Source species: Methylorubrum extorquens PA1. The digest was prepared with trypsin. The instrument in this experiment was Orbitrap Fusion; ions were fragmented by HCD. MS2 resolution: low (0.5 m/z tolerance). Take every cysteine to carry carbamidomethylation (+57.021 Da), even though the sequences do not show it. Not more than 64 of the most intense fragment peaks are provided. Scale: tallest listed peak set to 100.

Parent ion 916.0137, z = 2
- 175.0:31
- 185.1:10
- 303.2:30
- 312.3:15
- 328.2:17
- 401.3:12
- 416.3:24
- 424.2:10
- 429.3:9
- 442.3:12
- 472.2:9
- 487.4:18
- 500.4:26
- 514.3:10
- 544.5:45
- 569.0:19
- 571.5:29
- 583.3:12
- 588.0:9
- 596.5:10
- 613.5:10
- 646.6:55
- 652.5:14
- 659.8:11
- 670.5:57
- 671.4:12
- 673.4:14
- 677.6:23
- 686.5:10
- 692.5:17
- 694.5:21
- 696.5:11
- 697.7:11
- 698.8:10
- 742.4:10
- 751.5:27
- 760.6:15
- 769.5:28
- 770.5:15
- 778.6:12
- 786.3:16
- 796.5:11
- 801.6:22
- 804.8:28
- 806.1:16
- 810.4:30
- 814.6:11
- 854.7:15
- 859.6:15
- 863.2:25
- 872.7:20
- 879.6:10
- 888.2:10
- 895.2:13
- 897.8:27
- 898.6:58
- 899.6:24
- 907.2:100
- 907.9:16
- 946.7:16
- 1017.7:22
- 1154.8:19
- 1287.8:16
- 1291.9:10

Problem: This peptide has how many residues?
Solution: 16 residues long.

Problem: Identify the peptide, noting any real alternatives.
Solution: LVVLDHHASSIDQLKR
Assignment confidence: almost certain, 99%

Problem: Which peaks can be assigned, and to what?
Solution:
175.0  y1
185.1  a2
303.2  y2
312.3  b3
416.3  y3
544.5  y4
646.6  y11++
677.6  b6
760.6  y13++
796.5  b7-H2O
810.4  y14++
814.6  b7
859.6  y7
907.2  p-H2O++
946.7  y8
1017.7  y9
1154.8  y10
1287.8  b12
1291.9  y11